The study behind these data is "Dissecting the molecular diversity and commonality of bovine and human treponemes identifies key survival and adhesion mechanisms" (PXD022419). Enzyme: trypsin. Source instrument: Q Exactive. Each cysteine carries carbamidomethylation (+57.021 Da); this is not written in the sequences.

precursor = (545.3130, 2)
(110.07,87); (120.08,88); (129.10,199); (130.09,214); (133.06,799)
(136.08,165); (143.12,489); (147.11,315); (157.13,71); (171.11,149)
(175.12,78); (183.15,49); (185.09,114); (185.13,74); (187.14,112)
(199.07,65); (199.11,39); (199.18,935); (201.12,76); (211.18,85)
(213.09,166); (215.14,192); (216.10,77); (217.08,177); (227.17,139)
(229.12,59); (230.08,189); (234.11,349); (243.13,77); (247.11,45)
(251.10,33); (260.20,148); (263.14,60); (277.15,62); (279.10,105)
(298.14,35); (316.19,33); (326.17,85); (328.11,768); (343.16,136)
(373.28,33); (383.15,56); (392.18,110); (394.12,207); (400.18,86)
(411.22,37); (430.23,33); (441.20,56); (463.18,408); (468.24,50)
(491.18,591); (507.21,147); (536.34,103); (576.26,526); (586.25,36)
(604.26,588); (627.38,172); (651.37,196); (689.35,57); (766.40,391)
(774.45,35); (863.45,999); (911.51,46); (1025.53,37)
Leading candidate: LLPDDYLIK
ID confidence: 99%
Mods: none | Mass error: -0.3 ppm | Precursor neutral mass: 1088.611 Da | Order taken from the database: none
Fragment ions: 147.11 is y1 +K | 260.20 is y2 +I | 373.28 is y3 +L | 536.34 is y4 +Y | 651.37 is y5 +D | 766.40 is y6 +D | 863.45 is y7 +P | 227.17 is b2 +LL | 129.10 is y1-H2O | 130.09 is y1-NH3 | 199.18 is a2 | 326.17 is int(LPD) | 328.11 is int(PDD) | 392.18 is int(DYL) | 394.12 is int(DDY) | 441.20 is int(LPDD) | 491.18 is int(PDDY) | 507.21 is int(DDYL) | 604.26 is int(PDDYL) | 136.08 is immonium Y